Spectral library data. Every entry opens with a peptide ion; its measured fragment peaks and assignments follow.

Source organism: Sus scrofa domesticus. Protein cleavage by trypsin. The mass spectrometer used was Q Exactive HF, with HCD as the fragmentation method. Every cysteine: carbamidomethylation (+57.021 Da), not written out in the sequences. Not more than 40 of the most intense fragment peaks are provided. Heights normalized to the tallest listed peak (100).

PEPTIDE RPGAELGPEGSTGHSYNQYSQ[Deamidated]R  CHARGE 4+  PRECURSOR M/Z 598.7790
mz = 175.119, rel = 15, label = y(1) / mz = 199.108, rel = 12, label = int. PE-CO /
mz = 227.102, rel = 13, label = int. PE / mz = 246.156, rel = 12 /
mz = 251.102, rel = 11, label = int. SY / mz = 284.124, rel = 9, label = int. GPE /
mz = 341.186, rel = 9, label = b(7)(2+) / mz = 382.220, rel = 13, label = b(4) /
mz = 391.194, rel = 16, label = y(3) / mz = 483.268, rel = 25, label = a(5) /
mz = 498.790, rel = 25 / mz = 511.264, rel = 97, label = b(5) /
mz = 554.257, rel = 19, label = y(4) / mz = 565.579, rel = 8 /
mz = 571.250, rel = 15, label = y(15)(3+) / mz = 590.815, rel = 9 /
mz = 592.257, rel = 13, label = y(9)(2+) / mz = 596.352, rel = 23, label = a(6) /
mz = 624.345, rel = 27, label = b(6) / mz = 653.374, rel = 32, label = a(7) /
mz = 663.367, rel = 12 / mz = 664.356, rel = 10 /
mz = 681.368, rel = 100, label = b(7) / mz = 724.428, rel = 18 /
mz = 734.318, rel = 16, label = y(13)-H2O(2+) / mz = 734.814, rel = 17, label = y(13)-NH3(2+) /
mz = 743.320, rel = 39, label = y(13)(2+) / mz = 789.832, rel = 8 /
mz = 790.328, rel = 11 / mz = 796.358, rel = 20, label = y(6) /
mz = 798.836, rel = 26, label = y(14)-H2O(2+) / mz = 807.843, rel = 23, label = y(14)(2+) /
mz = 838.858, rel = 10 / mz = 856.368, rel = 17, label = y(15)(2+) /
mz = 884.880, rel = 11, label = y(16)(2+) / mz = 959.419, rel = 26, label = y(7) /
mz = 1046.453, rel = 58, label = y(8) / mz = 1183.513, rel = 9, label = y(9) /
mz = 1240.526, rel = 8, label = y(10) / mz = 1241.535, rel = 8, label = y(10) isotope
Confidence: confident, 98%